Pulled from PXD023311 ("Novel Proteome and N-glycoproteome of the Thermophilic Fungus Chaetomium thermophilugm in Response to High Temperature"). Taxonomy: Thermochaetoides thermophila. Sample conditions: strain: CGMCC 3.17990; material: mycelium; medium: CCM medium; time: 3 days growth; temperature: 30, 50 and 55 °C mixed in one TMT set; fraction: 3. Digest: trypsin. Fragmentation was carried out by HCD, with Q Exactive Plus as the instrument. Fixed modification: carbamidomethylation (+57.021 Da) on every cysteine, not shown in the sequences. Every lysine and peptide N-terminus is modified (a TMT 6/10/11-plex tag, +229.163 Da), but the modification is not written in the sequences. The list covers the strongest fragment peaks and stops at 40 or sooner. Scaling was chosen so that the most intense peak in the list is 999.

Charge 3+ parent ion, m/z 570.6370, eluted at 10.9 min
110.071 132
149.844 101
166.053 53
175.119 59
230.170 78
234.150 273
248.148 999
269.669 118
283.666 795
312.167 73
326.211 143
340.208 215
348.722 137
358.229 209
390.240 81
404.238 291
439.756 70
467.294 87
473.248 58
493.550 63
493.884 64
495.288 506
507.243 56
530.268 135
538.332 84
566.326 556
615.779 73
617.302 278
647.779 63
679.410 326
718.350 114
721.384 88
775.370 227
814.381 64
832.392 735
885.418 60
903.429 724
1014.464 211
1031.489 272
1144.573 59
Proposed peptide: GAHALQAGGTSGSGPGR [secure, 99%]
Theoretical neutral mass: 1708.8808 Da; Precursor mass error: +4.9 ppm; Share of listed intensity explained: 86%; Cleavages seen: 12 of 16; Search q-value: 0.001; From protein: GTP-binding protein (CTHT_0008620, G0S038); Location: 277-293; Protein's organism: Chaetomium thermophilum; Observed mass: 1708.889 Da; Order taken from the database: G1-A2, S13-G16
Fragment assignments: imm H at 110.071; y1 at 175.119; intact tag at 230.170; b3++ at 248.148; b4++ at 283.666; y3-NH3 at 312.167; b5++ at 340.208; b2 at 358.229; b6++ at 404.238; b7++ at 439.756; a3 at 467.294; y5 at 473.248; b3 at 495.288; y12-H2O++ at 507.243; y6 at 530.268; a4 at 538.332; b4 at 566.326; y7 at 617.302; b5 at 679.410; y8 at 718.350; y9 at 775.370; y10-H2O at 814.381; y10 at 832.392; y11-H2O at 885.418; y11 at 903.429; y12-NH3 at 1014.464; y12 at 1031.489; y13 at 1144.573